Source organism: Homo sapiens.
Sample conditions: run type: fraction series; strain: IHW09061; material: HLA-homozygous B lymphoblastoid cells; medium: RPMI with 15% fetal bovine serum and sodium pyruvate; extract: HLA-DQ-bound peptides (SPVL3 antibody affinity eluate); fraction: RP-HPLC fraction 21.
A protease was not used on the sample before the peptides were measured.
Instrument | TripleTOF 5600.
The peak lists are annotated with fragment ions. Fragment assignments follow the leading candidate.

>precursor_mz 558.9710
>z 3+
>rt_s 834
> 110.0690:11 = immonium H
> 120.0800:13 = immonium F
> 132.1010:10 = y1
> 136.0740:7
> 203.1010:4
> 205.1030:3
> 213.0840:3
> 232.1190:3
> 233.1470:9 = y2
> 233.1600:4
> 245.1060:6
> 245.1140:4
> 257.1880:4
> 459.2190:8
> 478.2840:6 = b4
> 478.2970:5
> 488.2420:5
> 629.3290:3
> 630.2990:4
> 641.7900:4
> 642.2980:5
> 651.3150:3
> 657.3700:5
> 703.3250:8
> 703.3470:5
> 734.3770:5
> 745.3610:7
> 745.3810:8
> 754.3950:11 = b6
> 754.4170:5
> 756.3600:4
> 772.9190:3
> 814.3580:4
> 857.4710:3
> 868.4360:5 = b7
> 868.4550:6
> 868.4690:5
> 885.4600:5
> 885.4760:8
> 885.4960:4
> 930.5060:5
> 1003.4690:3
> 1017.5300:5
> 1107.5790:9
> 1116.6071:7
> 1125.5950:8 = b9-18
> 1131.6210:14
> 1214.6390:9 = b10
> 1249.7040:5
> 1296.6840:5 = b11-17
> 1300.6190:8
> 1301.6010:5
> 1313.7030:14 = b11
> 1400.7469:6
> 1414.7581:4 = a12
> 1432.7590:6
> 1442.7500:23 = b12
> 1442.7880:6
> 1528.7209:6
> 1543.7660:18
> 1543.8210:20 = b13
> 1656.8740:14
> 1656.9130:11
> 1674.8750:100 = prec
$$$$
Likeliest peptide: AIRHFENKFAVETL
Estimated confidence: 99%
PTMs: none | Elemental formula: C77H119N21O21 | Monoisotopic mass: 1673.8889 Da | Error: +1.3 ppm | Matched intensity: 46% | Protein: Integral membrane protein 2B (ITM2B, Q9Y287) | Stretches of unproven order: A1-H4, F5-E6, K8-A10